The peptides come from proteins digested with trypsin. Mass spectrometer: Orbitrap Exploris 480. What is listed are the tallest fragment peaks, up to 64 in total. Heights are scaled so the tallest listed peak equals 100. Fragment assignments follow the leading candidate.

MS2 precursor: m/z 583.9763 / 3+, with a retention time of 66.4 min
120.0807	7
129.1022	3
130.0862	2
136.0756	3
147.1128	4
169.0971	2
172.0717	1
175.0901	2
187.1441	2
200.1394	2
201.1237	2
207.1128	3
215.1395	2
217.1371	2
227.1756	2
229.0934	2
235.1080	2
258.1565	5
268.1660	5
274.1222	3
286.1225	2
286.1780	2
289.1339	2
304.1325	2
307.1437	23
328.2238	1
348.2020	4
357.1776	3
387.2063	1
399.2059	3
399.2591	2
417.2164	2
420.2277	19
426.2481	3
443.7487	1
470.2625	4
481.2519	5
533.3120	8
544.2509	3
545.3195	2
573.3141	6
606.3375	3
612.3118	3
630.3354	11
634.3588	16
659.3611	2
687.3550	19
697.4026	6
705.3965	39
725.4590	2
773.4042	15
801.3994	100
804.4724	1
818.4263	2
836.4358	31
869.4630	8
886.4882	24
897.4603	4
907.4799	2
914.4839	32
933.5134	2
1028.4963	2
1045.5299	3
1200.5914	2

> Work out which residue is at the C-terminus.
Lysine [K].

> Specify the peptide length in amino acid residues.
16 residues in total.

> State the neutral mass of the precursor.
Neutral mass = 3 × (m/z − 1.00728) = 1748.907 Da.

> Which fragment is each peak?
147.1128 y1 | 307.1437 y2 | 420.2277 y3 | 533.3120 y4 | 634.3588 y5 | 705.3965 y6 | 836.4358 y7 | 258.1565 b2 | 426.2481 b4 | 573.3141 b5 | 630.3354 b6 | 687.3550 b7 | 801.3994 b8 | 914.4839 b9 | 1045.5299 b10 | 129.1022 y1-H2O | 130.0862 y1-NH3 | 289.1339 y2-H2O | 818.4263 y7-H2O | 897.4603 b9-NH3 | 1028.4963 b10-NH3 | 1200.5914 b12-NH3 | 545.3195 a5 | 659.3611 a7 | 773.4042 a8 | 886.4882 a9 | 169.0971 PA internal | 172.0717 GN internal | 187.1441 TI-CO internal | 215.1395 TI internal | 227.1756 IL internal | 229.0934 GGN internal | 268.1660 ATI-H2O internal | 274.1222 LC[Carbamidomethyl] internal | 286.1225 MAT-H2O internal | 286.1780 ATI internal | 304.1325 MAT internal | 328.2238 TIL internal | 387.2063 ILC[Carbamidomethyl] internal | 399.2591 ATIL internal | 417.2164 IMAT internal | 544.2509 PAFGGN internal | 120.0807 immonium F

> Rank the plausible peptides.
TRPAFGGNIMATILC[Carbamidomethyl]K
Chance of being right: 0.99
Also possible: none in contention

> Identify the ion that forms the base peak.
m/z 801.3994 is identified as b8, representing the first 8 residues (TRPAFGGN), charge 1+.

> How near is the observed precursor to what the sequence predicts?
The mass error is +0.3 ppm, as the calculated m/z is 583.9761.